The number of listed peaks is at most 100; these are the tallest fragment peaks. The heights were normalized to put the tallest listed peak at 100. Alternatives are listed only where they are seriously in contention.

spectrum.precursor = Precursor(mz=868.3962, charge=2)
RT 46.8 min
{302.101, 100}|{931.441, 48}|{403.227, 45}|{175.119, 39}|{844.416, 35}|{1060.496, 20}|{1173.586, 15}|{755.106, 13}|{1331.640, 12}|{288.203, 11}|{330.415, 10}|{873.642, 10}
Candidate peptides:
1. AGEM[Oxidation]GTLESPEDQSIR | probable, 90%
Calculated mass: 1734.7730 Da; Precursor mass error: +2.8 ppm; Explained intensity: 50%; Bond coverage: 7 of 15; Measured neutral mass: 1734.778 Da; Order not fixed by the main ion series: A1-M4, G5-T6, P10-S14
Ion assignments:
175.119,y1
288.203,y2
844.416,y7
931.441,y8
1060.496,y9
1173.586,y10
1331.640,y12

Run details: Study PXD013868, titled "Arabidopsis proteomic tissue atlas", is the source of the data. Taxon: Arabidopsis thaliana. Digested with trypsin. Spectra were recorded on Q Exactive HF using HCD fragmentation.